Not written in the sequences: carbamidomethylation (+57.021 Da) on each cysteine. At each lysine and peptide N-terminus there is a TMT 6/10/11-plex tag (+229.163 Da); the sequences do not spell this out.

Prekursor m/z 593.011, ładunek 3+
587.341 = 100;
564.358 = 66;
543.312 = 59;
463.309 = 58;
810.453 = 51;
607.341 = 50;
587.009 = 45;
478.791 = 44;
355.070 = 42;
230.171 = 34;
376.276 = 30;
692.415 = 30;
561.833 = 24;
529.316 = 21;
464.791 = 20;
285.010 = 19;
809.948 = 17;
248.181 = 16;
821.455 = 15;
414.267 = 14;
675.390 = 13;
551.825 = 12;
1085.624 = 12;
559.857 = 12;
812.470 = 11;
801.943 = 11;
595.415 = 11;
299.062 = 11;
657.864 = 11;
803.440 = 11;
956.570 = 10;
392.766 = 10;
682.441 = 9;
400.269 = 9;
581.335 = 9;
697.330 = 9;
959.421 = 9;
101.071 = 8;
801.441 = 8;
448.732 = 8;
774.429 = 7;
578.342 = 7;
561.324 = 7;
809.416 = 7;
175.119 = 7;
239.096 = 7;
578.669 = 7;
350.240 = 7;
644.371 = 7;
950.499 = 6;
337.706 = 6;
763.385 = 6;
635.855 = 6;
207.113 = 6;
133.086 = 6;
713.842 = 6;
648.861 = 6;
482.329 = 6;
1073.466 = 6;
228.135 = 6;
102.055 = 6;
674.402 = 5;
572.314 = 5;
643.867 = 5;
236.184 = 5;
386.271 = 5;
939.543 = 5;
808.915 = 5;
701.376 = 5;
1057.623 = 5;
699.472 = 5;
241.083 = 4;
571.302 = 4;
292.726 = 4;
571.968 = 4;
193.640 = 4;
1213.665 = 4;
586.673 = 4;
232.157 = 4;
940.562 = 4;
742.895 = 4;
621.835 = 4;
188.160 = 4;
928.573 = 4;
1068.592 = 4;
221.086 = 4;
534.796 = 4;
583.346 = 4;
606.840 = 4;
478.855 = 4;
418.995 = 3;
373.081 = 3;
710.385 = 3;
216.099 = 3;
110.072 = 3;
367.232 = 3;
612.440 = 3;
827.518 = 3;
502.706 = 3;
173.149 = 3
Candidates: {"RLLSQEEQTSK": "99%"}
Modified residues: only the fixed ones
Formula: C70[13C]8H135N19[15N]2O25
Calculated mass: 1776.0147 Da
Bonds covered: 9 of 10
Protein: Ras/Rap GTPase-activating protein SynGAP (Syngap1, F6SEU4)
Protein positions: 1219-1229
Species: Mus musculus
Precursor neutral mass: 1776.011 Da
Order taken from the database: none
Peaks accounted for: 101.071 immonium Q; 102.055 immonium E; 193.640 b1^2; 216.099 SQ internal; 230.171 intact tag; 232.157 y2^2; 337.706 y4-H2O^2; 350.240 b4^2; 376.276 y1; 386.271 b1; 414.267 b5^2; 463.309 y2; 478.791 b6^2; 482.329 b2-NH3; 534.796 b7-NH3^2; 543.312 b7^2; 564.358 y3; 587.009 precursor-H2O^3; 587.341 precursor-NH3^3; 595.415 b3-NH3; 607.341 b8^2; 612.440 b3; 648.861 b9-H2O^2; 657.864 b9^2; 674.402 y4-H2O; 675.390 y4-NH3; 682.441 b4-NH3; 692.415 y4; 699.472 b4; 701.376 b10^2; 803.440 y5-H2O; 821.455 y5; 928.573 a6; 939.543 b6-NH3; 950.499 y6; 956.570 b6; 1057.623 a7; 1068.592 b7-NH3; 1085.624 b7; 1213.665 b8

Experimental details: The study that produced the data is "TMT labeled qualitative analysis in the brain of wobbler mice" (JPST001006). Origin (species): Mus musculus. Experimental condition: material: brain; tmt mix: wobbler and wild type; fraction: 12. Digestion enzyme: trypsin. Note that the instrument was Q Exactive.